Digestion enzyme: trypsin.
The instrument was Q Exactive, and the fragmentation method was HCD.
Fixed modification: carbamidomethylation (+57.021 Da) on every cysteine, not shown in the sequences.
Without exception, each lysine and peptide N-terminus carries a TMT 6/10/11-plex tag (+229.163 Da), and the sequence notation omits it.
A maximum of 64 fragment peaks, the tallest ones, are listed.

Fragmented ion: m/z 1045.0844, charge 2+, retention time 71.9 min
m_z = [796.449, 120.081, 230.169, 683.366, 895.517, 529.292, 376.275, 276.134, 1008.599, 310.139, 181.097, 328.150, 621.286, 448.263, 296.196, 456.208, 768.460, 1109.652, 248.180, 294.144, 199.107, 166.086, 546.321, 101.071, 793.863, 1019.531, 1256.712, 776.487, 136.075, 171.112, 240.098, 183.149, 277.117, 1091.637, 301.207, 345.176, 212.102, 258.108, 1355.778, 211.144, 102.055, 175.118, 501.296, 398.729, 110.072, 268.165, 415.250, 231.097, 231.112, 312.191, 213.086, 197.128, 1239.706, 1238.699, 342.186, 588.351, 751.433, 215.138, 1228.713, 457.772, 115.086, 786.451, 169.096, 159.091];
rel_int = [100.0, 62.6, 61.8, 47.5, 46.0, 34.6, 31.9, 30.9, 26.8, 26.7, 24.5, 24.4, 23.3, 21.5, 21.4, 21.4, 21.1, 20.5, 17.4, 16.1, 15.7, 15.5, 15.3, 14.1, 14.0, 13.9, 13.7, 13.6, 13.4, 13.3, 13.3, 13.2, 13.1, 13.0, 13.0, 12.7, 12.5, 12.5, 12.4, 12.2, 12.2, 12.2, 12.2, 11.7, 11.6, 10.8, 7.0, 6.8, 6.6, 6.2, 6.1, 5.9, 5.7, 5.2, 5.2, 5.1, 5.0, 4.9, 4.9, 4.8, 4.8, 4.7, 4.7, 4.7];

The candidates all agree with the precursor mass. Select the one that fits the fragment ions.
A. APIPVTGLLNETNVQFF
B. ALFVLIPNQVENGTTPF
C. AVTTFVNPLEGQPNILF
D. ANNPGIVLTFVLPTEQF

D, i.e. ANNPGIVLTFVLPTEQF. Ion types: b and y; matched: 2 for A, 2 for B, 2 for C and 13 for D.

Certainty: firm
Ions assigned: 101.07 (immonium Q), 102.06 (immonium E), 120.08 (immonium F), 166.09 (y1+), 171.11 (internal GI), 181.10 (internal PT-H2O), 183.15 (internal LP-CO), 197.13 (internal LT-H2O), 199.11 (internal PT), 211.14 (internal LP), 212.10 (internal NP), 213.09 (internal TE-H2O), 215.14 (internal LT), 230.17 (intact tag), 231.10 (internal TE), 240.10 (internal EQ-H2O), 258.11 (internal EQ), 268.17 (internal PGI), 276.13 (y2-H2O+), 277.12 (y2-NH3+), 294.14 (y2+), 301.21 (b1+), 310.14 (internal PTE-H2O), 312.19 (internal LPT), 328.15 (internal PTE), 415.25 (b2+), 456.21 (internal PTEQ), 501.30 (a3+), 529.29 (b3+), 621.29 (y5+), 683.37 (b5+), 768.46 (a6+), 796.45 (b6+), 895.52 (b7+), 1008.60 (b8+), 1091.64 (b9-H2O+), 1109.65 (b9+), 1238.70 (b10-H2O+), 1239.71 (b10-H2O+ isotope), 1256.71 (b10+), 1355.78 (b11+)